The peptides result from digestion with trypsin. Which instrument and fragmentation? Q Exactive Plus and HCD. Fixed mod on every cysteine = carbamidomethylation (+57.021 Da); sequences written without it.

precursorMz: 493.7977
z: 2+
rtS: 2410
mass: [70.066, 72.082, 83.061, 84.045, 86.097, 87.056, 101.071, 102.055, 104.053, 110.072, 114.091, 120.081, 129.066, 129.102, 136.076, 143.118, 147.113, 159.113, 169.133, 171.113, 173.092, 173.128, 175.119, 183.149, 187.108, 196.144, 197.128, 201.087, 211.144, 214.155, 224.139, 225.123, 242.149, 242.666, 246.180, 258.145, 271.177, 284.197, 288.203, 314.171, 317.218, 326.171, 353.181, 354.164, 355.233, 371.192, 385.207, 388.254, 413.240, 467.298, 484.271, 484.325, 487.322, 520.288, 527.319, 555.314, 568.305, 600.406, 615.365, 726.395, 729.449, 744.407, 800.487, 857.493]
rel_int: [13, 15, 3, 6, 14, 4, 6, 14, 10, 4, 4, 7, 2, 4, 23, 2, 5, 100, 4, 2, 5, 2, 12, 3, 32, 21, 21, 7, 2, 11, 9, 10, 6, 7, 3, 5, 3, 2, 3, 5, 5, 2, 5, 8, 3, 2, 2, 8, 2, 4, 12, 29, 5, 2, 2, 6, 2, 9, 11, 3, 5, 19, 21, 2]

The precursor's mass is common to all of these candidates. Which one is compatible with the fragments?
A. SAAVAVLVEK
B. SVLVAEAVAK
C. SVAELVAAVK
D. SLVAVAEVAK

(C)
The b and y ion matches total 1 for A, 5 for B, 10 for C and 2 for D.

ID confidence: very high
Identified fragments: 72.082 is imm. V, 84.045 is imm. E-H2O, 86.097 is imm. L/I, 102.055 is imm. E, 129.102 is y1-H2O, 147.113 is y1, 159.113 is a2, 187.108 is b2, 246.180 is y2, 258.145 is b3, 284.197 is internal LVA, 314.171 is internal AEL, 317.218 is y3, 355.233 is internal LVAA, 388.254 is y4, 413.240 is internal VAEL, 487.322 is y5, 600.406 is y6, 729.449 is y7, 800.487 is y8
Probable co-eluting peptide: QLEMPVIR/2 at m/z 493.28, with 175.119 is y1, 242.149 is b2, 288.203 is y2, 371.192 is b3, 484.325 is y4, 615.365 is y5, 744.407 is y6, 857.493 is y7